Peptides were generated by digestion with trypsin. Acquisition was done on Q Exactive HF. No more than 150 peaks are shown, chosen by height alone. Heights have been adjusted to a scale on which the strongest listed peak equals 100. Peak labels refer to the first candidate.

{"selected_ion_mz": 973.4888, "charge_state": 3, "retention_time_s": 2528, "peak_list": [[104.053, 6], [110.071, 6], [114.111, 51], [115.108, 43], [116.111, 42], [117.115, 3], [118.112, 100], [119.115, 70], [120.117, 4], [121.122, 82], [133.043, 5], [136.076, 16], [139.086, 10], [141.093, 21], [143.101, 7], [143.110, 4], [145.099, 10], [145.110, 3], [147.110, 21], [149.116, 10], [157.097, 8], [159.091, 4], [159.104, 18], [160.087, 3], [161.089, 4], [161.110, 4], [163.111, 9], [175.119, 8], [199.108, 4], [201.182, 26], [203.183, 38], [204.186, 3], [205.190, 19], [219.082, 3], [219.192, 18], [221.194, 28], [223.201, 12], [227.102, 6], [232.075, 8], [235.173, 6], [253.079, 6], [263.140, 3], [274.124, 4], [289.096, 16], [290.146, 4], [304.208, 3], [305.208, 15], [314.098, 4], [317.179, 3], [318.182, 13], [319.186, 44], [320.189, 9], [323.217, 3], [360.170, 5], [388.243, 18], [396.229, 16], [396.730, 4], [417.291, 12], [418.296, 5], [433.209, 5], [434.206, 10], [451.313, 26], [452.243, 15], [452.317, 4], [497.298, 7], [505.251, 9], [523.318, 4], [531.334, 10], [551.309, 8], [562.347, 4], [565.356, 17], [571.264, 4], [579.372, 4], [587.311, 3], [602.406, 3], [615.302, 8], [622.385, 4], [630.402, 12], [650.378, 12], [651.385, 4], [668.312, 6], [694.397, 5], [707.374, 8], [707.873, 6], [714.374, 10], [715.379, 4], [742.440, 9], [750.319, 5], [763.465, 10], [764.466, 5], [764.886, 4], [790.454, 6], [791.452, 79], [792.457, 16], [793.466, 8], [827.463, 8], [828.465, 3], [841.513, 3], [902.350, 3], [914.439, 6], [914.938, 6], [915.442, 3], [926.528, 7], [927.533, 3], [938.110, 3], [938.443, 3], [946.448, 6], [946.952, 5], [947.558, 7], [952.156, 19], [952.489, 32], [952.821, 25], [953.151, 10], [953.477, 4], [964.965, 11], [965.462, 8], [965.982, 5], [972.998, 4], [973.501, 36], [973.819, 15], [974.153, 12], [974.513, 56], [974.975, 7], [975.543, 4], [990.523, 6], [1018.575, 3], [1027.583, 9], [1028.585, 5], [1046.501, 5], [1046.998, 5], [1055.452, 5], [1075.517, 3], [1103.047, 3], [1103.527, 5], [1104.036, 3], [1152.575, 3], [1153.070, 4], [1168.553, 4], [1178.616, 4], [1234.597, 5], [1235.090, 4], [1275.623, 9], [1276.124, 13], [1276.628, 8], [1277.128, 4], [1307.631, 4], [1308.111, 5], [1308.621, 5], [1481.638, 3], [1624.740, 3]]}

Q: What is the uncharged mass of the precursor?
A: Result 2917.445 Da; calc: (m/z − 1.00728) × 3.

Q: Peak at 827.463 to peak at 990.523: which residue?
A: Delta = 163.060; match: tyrosine (Y) (residue mass 163.063).

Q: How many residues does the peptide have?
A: 18 residues long.

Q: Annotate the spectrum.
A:
y1 +K(itraq8) 451.313
y2 +Q 579.372
y3 +Y 742.440
y4 +V 841.513
y5 +W 1027.583
y8++ +RDD 707.374
y9++ +D 764.886
y13++ 964.965
y14++ +Y 1046.501
y15++ +L 1103.047
y16++ +V 1152.575
b1 +(itraq8)-M(ox) 452.243
b2 +Y 615.302
b3 +V 714.374
b4 +L 827.463
b5 +Y 990.523
b13++ 946.448
b17++ 1234.597
y2-NH3 562.347
b2-CH4SO 551.309
b3-CH4SO 650.378
b4-CH4SO 763.465
b5-CH4SO 926.528
a2 587.311
prec-CH4SO+++ 952.156
imm M 104.053
imm Y 136.076
imm W 159.091
tag reporter 114.111
tag reporter 115.108
tag reporter 116.111
tag reporter 117.115
tag reporter 118.112
tag reporter 119.115
tag reporter 120.117
tag reporter 121.122
y1 isotope 452.317
b3-CH4SO isotope 651.385
y8++ isotope 707.873
b3 isotope 715.379
b4-CH4SO isotope 764.466
b4 isotope 828.465
b5-CH4SO isotope 927.533
b13++ isotope 946.952
prec-CH4SO+++ isotope 952.489
prec-CH4SO+++ 2nd isotope 952.821
prec-CH4SO+++ 3rd isotope 953.151
y13++ isotope 965.462
y5 isotope 1028.585
y14++ isotope 1046.998
y16++ isotope 1153.070
b17++ isotope 1235.090

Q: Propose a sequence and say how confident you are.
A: (itraq8)-M(ox)YVLYPSSEDRDDWVYQK(itraq8)
Chance of being right: 99%